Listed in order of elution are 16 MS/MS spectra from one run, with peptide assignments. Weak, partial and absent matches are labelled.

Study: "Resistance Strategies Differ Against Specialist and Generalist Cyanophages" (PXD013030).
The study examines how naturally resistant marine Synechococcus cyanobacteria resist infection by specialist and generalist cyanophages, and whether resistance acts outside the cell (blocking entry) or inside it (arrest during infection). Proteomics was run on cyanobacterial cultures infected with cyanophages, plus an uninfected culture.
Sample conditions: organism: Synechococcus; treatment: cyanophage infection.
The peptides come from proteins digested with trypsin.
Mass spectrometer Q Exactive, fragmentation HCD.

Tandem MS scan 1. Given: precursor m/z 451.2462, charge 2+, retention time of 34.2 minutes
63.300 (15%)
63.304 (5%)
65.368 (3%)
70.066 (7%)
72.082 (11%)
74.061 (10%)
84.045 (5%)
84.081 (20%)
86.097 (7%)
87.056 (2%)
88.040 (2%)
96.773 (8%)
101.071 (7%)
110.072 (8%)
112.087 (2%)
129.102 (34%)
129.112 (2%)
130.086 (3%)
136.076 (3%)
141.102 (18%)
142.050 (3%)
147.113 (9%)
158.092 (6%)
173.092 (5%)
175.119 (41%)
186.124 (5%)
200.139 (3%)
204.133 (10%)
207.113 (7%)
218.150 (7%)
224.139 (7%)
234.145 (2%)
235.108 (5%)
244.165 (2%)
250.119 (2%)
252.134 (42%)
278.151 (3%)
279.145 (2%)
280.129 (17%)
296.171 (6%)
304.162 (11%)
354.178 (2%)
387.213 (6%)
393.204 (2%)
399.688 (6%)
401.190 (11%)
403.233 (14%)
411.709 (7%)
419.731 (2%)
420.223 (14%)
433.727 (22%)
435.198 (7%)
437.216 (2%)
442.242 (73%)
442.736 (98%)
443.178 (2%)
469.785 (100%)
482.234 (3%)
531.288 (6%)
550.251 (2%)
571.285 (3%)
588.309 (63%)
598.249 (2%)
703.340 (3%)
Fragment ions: 442.736: precursor-NH3++, 442.242: precursor-H2O++, 588.309: y5, 175.119: y1, 403.233: y3, 304.162: y2, 72.082: V immonium, 101.071: a1, 531.288: y4, 158.092: y1-NH3, 387.213: y6++, 296.171: b2-H2O, 84.045: E-H2O immonium, 571.285: y5-NH3, 482.234: b4-NH3, 112.087: R-NH3 immonium, 354.178: b3-NH3
What it could be:
* QK[+57.0215]GQVER (confidence 0.70)
* [+57.0215]-QKGQVER (confidence 0.05)

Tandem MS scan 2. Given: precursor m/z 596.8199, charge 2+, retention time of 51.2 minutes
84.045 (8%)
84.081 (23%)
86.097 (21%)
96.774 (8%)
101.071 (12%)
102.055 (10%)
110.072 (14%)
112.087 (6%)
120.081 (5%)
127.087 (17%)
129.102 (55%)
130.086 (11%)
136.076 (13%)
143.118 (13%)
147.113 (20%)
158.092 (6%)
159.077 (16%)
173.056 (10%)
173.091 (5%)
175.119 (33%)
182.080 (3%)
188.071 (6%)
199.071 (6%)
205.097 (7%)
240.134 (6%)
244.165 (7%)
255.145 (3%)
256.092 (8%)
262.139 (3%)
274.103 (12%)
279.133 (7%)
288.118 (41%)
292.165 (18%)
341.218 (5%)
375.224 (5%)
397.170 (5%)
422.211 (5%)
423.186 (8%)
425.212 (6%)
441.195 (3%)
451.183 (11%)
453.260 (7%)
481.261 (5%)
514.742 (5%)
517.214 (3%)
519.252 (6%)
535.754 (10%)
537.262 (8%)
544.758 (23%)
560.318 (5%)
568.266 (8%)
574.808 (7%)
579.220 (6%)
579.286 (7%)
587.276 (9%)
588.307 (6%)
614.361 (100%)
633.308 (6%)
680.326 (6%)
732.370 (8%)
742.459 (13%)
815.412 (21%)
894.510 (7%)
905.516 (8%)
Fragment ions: 614.361: y6, 288.118: b3, 175.119: y1, 84.081: K-NH3 immonium, 159.077: b2, 136.076: Y immonium, 742.459: y7, 451.183: b4, 102.055: E immonium, 423.186: a4, 905.516: y8, 84.045: E-H2O immonium, 453.260: y8++, 579.286: b5, 112.087: R-NH3 immonium, 588.307: precursor-NH3++, 158.092: y1-NH3
What it could be:
* TGEYKPVTAAR (confidence 0.99)
Precursor error: +0.4 ppm
Explained intensity: 41%
Backbone bonds with an ion: 5 of 10

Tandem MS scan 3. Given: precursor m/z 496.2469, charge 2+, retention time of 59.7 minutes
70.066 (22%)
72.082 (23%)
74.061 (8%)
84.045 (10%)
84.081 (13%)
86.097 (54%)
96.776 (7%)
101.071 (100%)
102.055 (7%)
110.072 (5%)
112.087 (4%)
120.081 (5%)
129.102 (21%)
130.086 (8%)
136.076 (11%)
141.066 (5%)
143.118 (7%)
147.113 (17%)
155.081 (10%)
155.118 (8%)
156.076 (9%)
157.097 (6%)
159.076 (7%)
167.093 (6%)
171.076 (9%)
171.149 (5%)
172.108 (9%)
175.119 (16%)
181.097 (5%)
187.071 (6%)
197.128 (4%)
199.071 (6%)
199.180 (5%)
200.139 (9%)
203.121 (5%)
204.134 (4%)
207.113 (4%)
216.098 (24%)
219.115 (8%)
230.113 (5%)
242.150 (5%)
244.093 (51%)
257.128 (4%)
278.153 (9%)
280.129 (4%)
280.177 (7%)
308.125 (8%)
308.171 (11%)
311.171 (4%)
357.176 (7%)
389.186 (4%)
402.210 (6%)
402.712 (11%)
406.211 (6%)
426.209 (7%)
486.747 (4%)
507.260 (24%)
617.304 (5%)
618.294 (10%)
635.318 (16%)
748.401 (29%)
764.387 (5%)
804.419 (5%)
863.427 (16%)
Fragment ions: 101.071: a1, 86.097: L/I immonium, 244.093: b2, 748.401: y6, 507.260: y4, 216.098: a2, 129.102: y1-H2O, 147.113: y1, 635.318: y5, 863.427: y7, 84.081: K-NH3 immonium, 618.294: y5-NH3, 84.045: Q-NH3 immonium, 278.153: y2, 74.061: T immonium, 130.086: y1-NH3, 357.176: b3, 406.211: y3, 242.150: internal LQ, 617.304: y5-H2O, 230.113: internal QT, 389.186: y3-NH3
What it could be:
* [+57.0215]-ADLQTQMK (confidence 0.85)
Precursor error: -1.2 ppm
Explained intensity: 59%
Backbone bonds with an ion: 7 of 7

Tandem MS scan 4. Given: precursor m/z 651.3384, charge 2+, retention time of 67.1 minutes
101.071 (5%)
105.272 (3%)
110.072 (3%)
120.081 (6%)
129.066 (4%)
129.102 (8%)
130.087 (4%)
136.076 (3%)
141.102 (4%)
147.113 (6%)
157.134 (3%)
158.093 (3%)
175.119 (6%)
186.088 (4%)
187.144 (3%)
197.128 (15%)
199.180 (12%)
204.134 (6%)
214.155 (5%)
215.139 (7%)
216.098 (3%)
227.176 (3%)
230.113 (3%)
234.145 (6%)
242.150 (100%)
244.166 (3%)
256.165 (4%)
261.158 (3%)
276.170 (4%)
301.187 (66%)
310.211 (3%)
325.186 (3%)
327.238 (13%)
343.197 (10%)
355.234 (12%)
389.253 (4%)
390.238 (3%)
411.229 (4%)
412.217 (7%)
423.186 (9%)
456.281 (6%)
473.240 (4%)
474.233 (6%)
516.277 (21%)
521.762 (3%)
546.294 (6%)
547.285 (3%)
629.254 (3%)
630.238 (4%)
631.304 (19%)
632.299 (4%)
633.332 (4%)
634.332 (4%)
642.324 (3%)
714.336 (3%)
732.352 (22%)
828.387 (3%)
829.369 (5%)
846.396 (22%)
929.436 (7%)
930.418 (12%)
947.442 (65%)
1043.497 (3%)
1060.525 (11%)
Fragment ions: 242.150: b3, 947.442: y8, 846.396: y7, 197.128: internal LT-H2O, 327.238: a4, 355.234: b4, 930.418: y8-NH3, 1060.525: y9, 929.436: y8-H2O, 215.139: internal LT, 456.281: b5, 175.119: y1, 829.369: y7-NH3, 214.155: a3, 828.387: y7-H2O, 521.762: y9-H2O++, 714.336: y6-NH3, 187.144: internal LT-CO, 1043.497: y9-NH3, 157.134: a2, 158.093: y1-NH3
What it could be:
* ALGLTDGE[+57.0215]IAER (confidence 0.15)
* ALGLTDGEIAE[+57.0215]R (confidence 0.15)
* ALGLTD[+57.0215]GEIAER (confidence 0.05)

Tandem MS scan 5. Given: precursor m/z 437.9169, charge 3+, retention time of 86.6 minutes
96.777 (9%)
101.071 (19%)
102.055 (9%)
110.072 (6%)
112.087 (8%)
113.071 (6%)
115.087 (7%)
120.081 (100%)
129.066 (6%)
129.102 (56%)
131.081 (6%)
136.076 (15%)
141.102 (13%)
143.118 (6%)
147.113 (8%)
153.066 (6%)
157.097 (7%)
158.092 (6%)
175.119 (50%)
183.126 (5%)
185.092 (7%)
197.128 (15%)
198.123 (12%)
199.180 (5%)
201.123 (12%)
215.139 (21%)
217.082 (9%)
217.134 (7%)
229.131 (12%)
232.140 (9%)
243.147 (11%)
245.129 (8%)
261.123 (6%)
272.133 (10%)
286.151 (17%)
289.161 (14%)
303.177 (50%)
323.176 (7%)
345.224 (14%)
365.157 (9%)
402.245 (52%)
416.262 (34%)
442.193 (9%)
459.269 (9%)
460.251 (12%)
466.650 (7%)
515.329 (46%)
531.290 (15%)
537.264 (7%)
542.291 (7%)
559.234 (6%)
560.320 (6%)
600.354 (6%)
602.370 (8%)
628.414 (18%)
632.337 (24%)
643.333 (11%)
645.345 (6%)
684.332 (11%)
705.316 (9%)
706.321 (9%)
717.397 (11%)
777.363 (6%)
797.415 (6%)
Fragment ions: 402.245: y3, 175.119: y1, 515.329: y4, 101.071: Q immonium, 628.414: y5, 289.161: y2, 243.147: b2, 684.332: b6, 272.133: y2-NH3, 102.055: E immonium, 442.193: internal PSEQ, 112.087: R-NH3 immonium, 158.092: y1-NH3, 113.071: b2-H2O++, 797.415: b7
What it could be:
* [+57.0215]-GKPSEQLLINR (confidence 0.40)
* GK[+57.0215]PSEQLLINR (confidence 0.20)

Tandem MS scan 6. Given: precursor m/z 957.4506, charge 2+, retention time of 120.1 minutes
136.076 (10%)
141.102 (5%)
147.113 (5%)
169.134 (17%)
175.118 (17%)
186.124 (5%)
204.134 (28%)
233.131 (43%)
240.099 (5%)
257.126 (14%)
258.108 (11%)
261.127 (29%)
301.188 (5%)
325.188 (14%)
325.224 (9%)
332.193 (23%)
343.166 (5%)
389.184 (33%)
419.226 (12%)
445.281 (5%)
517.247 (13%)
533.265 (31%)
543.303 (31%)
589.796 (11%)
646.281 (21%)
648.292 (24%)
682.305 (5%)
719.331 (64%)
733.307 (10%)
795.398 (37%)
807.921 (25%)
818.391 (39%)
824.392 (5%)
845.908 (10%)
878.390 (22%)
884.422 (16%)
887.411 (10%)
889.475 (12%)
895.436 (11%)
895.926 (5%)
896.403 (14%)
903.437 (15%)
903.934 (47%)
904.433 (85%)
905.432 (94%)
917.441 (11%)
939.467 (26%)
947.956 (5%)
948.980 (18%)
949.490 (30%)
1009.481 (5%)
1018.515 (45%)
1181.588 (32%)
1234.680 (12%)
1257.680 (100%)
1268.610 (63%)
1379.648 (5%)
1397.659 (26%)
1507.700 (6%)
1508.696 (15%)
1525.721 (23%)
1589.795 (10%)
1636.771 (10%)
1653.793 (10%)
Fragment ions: -
What it could be: not identified

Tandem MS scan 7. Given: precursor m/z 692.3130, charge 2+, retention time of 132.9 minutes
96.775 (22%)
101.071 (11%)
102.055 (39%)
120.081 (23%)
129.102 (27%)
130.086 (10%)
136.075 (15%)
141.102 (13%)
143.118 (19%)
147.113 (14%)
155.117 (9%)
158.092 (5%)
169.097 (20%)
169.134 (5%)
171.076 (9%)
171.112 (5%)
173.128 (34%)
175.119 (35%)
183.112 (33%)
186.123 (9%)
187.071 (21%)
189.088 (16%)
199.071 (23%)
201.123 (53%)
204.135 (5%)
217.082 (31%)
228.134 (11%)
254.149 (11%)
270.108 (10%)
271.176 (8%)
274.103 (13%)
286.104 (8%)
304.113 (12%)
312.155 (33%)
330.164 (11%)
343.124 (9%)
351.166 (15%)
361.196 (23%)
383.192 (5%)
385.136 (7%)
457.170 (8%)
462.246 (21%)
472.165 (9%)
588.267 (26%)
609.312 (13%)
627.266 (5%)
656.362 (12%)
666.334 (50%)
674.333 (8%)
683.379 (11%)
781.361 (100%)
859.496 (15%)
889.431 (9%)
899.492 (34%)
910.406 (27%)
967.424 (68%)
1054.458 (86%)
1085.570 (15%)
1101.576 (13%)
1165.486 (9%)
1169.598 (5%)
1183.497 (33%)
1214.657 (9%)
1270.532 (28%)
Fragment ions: 781.361: y6, 1054.458: y9, 967.424: y8, 201.123: b2, 666.334: y5, 102.055: E immonium, 175.119: y1, 173.128: a2, 1183.497: y10, 312.155: b3-H2O, 183.112: b2-H2O, 217.082: internal SE, 1270.532: y11, 910.406: y7, 199.071: internal SE-H2O, 361.196: y2, 120.081: F immonium, 187.071: internal GE, 462.246: y3, 189.088: internal SE-CO, 609.312: y4, 274.103: internal ESG, 304.113: internal SES, 330.164: b3, 1165.486: y10-H2O, 286.104: internal SES-H2O, 158.092: y1-NH3
What it could be:
* LSESGEN[+0.9840]GFTWR (confidence 0.99)
Precursor error: +0.9 ppm
Explained intensity: 66%
Backbone bonds with an ion: 11 of 11

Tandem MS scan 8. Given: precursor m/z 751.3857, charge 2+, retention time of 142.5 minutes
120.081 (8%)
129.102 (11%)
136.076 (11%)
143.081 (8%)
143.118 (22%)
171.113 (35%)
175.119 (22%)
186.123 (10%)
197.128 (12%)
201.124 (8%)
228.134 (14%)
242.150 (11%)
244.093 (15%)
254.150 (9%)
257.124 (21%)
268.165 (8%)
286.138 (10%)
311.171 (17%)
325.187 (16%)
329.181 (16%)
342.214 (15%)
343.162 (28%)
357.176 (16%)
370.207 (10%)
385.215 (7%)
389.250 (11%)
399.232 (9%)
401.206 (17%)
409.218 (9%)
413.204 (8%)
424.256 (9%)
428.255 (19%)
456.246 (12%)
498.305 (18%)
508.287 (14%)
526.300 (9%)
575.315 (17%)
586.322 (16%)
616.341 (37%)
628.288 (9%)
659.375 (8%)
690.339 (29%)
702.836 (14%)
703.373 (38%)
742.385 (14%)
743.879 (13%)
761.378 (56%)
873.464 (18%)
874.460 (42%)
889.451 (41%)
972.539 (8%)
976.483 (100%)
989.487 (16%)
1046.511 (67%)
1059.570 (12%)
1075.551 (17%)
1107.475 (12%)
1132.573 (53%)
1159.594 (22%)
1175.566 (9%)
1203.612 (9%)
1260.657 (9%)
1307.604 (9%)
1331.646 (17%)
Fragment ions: 976.483: y9, 1132.573: y11, 889.451: y8, 703.373: y7, 616.341: y6, 171.113: b2, 143.118: a2, 175.119: y1, 257.124: internal GAGA, 498.305: a7, 1075.551: y10, 342.214: a5, 228.134: internal AGV, 742.385: precursor-H2O++, 508.287: b7-H2O, 242.150: b3, 370.207: b5, 526.300: b7, 1203.612: y12, 409.218: b6-H2O
What it could be:
* LGAGAGVSWSPSSGLR (confidence 0.90)
Precursor error: -7.7 ppm
Explained intensity: 42%
Backbone bonds with an ion: 10 of 15

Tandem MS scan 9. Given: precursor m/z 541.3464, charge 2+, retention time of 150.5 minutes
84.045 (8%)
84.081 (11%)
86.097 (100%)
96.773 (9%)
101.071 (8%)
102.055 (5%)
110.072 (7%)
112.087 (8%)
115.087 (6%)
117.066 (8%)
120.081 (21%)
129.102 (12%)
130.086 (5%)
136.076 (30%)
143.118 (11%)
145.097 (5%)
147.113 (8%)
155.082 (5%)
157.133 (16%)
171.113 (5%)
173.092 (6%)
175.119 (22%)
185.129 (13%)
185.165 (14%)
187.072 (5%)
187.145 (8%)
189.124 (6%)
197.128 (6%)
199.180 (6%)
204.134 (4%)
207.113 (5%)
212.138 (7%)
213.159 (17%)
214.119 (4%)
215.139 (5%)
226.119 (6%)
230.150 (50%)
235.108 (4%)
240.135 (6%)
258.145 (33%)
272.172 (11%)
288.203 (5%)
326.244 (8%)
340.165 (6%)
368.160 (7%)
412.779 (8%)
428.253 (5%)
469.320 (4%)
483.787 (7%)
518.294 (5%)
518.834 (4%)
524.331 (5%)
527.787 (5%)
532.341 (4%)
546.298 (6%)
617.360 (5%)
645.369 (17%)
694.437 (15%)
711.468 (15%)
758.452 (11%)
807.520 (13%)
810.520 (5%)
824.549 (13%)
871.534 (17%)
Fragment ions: 86.097: L/I immonium, 230.150: a2, 258.145: b2, 175.119: y1, 711.468: y6, 694.437: y6-NH3, 824.549: y7, 807.520: y7-NH3, 143.118: internal IG-CO, 272.172: y2, 412.779: y7++, 112.087: R-NH3 immonium, 117.066: a1, 240.135: b2-H2O, 524.331: y4-NH3, 810.520: b7, 171.113: internal IG, 428.253: b4, 469.320: y8++, 532.341: precursor-H2O++
What it could be:
* [+57.0215]-SLIGLLRPR (confidence 0.85)
Precursor error: +1.4 ppm
Explained intensity: 48%
Backbone bonds with an ion: 6 of 8

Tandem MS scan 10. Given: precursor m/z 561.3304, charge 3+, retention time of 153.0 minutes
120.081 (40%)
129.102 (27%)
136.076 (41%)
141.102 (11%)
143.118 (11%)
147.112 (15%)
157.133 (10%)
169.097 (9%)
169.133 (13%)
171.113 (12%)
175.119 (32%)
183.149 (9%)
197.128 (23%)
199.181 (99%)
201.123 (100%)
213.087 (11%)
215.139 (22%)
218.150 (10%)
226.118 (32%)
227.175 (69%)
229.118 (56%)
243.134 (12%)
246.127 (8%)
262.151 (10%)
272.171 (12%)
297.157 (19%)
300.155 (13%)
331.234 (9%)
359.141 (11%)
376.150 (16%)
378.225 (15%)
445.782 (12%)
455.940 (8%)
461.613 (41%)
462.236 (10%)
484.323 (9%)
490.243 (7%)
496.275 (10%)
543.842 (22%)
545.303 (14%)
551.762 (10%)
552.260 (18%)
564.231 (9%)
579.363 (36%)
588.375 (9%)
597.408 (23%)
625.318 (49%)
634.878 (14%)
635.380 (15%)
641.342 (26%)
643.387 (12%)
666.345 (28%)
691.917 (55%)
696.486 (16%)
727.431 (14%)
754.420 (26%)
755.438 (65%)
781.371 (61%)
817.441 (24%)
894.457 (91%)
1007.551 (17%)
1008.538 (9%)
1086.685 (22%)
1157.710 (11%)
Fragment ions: 201.123: a2, 229.118: b2, 691.917: y12++, 461.613: y12+++, 579.363: y10++, 175.119: y1, 597.408: y5, 1086.685: y9, 543.842: y9++, 297.157: internal APQ, 696.486: y6, 635.380: y11-NH3++ 13C, 727.431: y13++, 634.878: y11-NH3++, 300.155: b3, 643.387: y11++, 272.171: y2, 445.782: y7++, 1157.710: y10, 484.323: y4
What it could be:
* DIAPQAPVH[+57.0215]VLVIPR (confidence 0.90)
Precursor error: +1.1 ppm
Explained intensity: 34%
Backbone bonds with an ion: 11 of 14

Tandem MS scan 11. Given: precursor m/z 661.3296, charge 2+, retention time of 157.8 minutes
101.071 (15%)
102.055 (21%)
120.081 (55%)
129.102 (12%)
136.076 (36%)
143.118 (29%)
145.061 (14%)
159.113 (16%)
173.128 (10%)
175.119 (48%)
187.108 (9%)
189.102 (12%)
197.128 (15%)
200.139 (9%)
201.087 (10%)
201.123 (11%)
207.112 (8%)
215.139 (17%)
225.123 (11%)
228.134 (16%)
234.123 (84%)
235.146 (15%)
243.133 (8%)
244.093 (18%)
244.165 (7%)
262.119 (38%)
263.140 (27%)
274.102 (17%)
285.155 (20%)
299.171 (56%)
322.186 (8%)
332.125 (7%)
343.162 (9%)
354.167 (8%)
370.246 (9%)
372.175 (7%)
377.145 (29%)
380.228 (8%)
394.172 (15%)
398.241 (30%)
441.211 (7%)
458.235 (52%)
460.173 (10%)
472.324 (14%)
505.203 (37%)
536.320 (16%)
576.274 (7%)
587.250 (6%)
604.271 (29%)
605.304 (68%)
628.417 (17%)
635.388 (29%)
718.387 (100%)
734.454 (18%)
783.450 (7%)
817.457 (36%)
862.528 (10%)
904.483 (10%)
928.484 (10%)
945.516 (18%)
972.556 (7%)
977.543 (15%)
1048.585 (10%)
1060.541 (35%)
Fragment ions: 718.387: y6, 234.123: a2, 605.304: y5, 120.081: F immonium, 458.235: y4, 175.119: y1, 262.119: b2, 505.203: b4, 817.457: y7, 1060.541: y9, 604.271: b5, 377.145: b3, 945.516: y8, 244.093: internal DQ, 228.134: internal QV, 101.071: Q immonium, 928.484: y8-NH3, 200.139: internal QV-CO, 343.162: internal DQV, 441.211: y4-NH3, 576.274: a5, 587.250: b5-NH3
What it could be:
* [+57.0215]-GFDQVIFPADR (confidence 0.70)

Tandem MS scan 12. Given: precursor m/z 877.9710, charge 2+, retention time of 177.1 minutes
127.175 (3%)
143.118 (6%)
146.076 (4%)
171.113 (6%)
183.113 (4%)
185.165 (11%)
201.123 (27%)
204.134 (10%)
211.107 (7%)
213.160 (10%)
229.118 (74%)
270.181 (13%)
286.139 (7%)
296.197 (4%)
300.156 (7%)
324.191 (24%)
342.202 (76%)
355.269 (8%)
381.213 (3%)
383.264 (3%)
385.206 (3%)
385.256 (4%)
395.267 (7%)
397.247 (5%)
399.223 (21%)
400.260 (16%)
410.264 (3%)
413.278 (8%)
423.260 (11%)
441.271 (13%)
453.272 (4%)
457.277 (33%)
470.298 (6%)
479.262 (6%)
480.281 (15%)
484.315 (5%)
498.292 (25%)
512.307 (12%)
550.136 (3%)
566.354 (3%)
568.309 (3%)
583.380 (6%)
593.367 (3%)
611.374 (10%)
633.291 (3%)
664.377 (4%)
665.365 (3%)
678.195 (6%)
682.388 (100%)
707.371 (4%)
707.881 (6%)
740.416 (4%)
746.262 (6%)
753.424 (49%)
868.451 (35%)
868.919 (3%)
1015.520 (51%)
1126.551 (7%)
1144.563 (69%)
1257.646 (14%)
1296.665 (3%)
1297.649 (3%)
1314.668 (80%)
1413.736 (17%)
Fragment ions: -
What it could be: no reliable match

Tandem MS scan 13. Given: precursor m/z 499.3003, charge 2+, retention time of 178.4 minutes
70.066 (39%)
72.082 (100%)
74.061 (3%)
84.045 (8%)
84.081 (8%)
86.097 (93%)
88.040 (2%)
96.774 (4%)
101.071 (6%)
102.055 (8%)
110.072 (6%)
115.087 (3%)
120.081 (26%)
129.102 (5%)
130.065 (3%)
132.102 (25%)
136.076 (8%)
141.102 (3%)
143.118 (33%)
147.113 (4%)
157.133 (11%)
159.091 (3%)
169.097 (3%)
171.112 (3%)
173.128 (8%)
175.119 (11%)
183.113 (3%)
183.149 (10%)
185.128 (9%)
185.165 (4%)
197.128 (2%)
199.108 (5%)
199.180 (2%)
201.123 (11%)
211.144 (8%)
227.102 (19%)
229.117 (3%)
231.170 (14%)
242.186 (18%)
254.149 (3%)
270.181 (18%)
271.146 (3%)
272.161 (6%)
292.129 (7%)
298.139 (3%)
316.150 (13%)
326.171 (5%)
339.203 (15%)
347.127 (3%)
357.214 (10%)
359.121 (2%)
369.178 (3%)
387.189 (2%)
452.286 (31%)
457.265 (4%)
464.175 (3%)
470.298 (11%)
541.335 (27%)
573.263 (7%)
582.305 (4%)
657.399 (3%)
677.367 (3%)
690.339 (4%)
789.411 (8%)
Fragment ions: 72.082: V immonium, 86.097: L/I immonium, 70.066: P immonium, 143.118: a1, 452.286: b4-H2O, 541.335: b5, 132.102: y1, 227.102: internal PE, 242.186: a2, 270.181: b2, 339.203: b3-H2O, 231.170: y2, 157.133: internal LA-CO, 470.298: b4, 201.123: internal SL, 357.214: b3, 185.128: internal LA, 84.045: E-H2O immonium, 173.128: internal SL-CO, 102.055: E immonium, 272.161: internal SLA, 326.171: internal PEV, 199.108: internal PE-CO, 457.265: y4, 298.139: internal APE, 171.112: b1, 229.117: internal EV, 254.149: internal SLA-H2O, 141.102: internal AP-CO, 169.097: internal AP, 183.113: internal SL-H2O
What it could be:
* [+57.0215]-IVSLAPEVI (confidence 0.85)
Precursor error: +0.5 ppm
Explained intensity: 75%
Backbone bonds with an ion: 7 of 8

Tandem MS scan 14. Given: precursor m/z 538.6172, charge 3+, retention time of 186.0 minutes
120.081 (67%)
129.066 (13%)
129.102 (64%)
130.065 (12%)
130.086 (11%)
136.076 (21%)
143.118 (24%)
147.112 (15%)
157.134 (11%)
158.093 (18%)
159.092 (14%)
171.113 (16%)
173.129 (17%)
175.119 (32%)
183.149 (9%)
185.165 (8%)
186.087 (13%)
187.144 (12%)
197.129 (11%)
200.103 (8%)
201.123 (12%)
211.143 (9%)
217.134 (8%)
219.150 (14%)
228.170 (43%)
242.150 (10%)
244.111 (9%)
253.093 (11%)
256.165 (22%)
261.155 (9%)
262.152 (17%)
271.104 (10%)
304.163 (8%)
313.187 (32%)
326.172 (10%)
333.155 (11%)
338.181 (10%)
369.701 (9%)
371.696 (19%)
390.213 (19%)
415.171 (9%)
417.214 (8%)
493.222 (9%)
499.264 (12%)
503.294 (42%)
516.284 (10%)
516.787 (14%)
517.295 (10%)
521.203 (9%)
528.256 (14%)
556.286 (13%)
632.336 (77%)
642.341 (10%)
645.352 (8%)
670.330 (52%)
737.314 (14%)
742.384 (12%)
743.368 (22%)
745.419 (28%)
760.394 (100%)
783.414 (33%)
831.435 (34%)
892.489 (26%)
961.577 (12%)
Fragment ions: 760.394: y6, 632.336: y5, 129.102: a1, 670.330: b6, 228.170: a2, 503.294: y4, 831.435: y7, 783.414: b7, 175.119: y1, 313.187: b3, 256.165: b2, 743.368: y6-NH3, 390.213: y3, 371.696: y6-H2O++, 158.093: y1-NH3, 262.152: y2, 159.092: W immonium, 556.286: b5, 742.384: y6-H2O, 499.264: b4, 242.150: internal LQ, 415.171: internal GWGN, 200.103: internal AQ
What it could be:
* [+57.0215]-VVGWGNLAQELQSR (confidence 0.75)

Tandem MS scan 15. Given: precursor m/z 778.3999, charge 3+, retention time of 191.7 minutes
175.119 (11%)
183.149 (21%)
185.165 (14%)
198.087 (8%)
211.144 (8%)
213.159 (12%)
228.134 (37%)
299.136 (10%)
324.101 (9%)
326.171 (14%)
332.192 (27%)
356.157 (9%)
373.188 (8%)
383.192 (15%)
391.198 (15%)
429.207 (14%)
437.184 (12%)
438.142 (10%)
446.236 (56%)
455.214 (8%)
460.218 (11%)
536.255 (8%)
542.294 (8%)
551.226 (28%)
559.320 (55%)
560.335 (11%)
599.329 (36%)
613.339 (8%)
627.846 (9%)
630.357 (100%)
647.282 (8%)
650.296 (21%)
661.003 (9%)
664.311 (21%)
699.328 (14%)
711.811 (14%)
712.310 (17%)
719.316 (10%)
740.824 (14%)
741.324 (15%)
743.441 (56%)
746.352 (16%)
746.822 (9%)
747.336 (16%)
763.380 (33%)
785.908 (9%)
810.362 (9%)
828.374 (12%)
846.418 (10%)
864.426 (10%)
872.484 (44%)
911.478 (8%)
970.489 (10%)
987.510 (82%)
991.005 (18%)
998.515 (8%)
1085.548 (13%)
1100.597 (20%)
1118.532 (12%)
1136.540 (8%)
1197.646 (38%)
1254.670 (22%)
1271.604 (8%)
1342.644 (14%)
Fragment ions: 630.357: y6, 987.510: y9, 446.236: y4, 743.441: y7, 559.320: y5, 872.484: y8, 1197.646: y11, 228.134: b2, 599.329: y11++, 763.380: b6, 551.226: b4, 332.192: y3, 1254.670: y12, 664.311: b5, 183.149: internal PL-CO, 1100.597: y10, 746.352: b6-NH3, 391.198: b3, 383.192: internal GPLD, 185.165: internal LV-CO, 326.171: internal PLD, 429.207: y4-NH3, 437.184: internal YC[+57.0215]L, 1118.532: b11-H2O, 213.159: internal LV, 438.142: internal NYC[+57.0215], 970.489: y9-NH3, 846.418: b7-H2O, 864.426: b7, 324.101: internal YC[+57.0215], 785.908: y16++, 647.282: b5-NH3, 536.255: internal YC[+57.0215]LV, 373.188: b3-H2O, 1136.540: b11, 455.214: internal PLDE, 542.294: y5-NH3, 211.144: internal PL
What it could be:
* INYC[+57.0215]LVTGGTGPLDELAINGQK (confidence 0.99)
Precursor error: +2.0 ppm
Explained intensity: 75%
Backbone bonds with an ion: 16 of 21

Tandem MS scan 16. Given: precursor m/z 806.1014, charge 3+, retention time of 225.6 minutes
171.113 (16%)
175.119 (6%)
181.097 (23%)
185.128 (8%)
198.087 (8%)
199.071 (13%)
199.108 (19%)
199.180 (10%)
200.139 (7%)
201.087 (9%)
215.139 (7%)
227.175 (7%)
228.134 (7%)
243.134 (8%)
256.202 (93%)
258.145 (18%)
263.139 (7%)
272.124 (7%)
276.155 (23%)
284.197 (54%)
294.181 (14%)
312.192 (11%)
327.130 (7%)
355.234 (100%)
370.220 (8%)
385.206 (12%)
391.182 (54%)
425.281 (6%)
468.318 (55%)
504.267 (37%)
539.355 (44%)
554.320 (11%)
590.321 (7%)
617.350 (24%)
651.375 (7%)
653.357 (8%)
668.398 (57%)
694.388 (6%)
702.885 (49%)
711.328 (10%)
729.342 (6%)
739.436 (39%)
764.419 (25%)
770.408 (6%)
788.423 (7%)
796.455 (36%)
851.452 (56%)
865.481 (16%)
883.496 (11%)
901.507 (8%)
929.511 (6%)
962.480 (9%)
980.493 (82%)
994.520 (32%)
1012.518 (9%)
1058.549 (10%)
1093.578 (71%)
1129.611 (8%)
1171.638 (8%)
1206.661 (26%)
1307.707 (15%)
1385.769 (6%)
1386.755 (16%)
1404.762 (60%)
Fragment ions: 355.234: b3, 256.202: a2, 980.493: y8, 1093.578: y9, 1404.762: y12, 668.398: b6, 851.452: y7, 468.318: b4, 391.182: y3, 284.197: b2, 702.885: y12++, 539.355: b5, 739.436: b7, 504.267: y4, 796.455: b8, 994.520: b10-H2O, 1206.661: y10, 764.419: y6, 617.350: y5, 276.155: y2, 181.097: internal PT-H2O, 199.108: internal PT, 258.145: y2-H2O, 1386.755: y12-H2O, 865.481: b9-H2O, 171.113: b1, 1307.707: y11, 294.181: internal PTL-H2O, 385.206: internal ALAE, 312.192: internal PTL, 554.320: internal PTLLE, 883.496: b9, 199.180: internal LL-CO, 962.480: y8-H2O, 201.087: internal AE, 243.134: internal LE, 185.128: internal IA, 215.139: internal TL, 227.175: internal LL, 272.124: internal AEA
What it could be:
* [+57.0215]-LIALAEAGSEPTLLESFLIDEK (confidence 0.90)
Precursor error: +1.6 ppm
Explained intensity: 87%
Backbone bonds with an ion: 20 of 21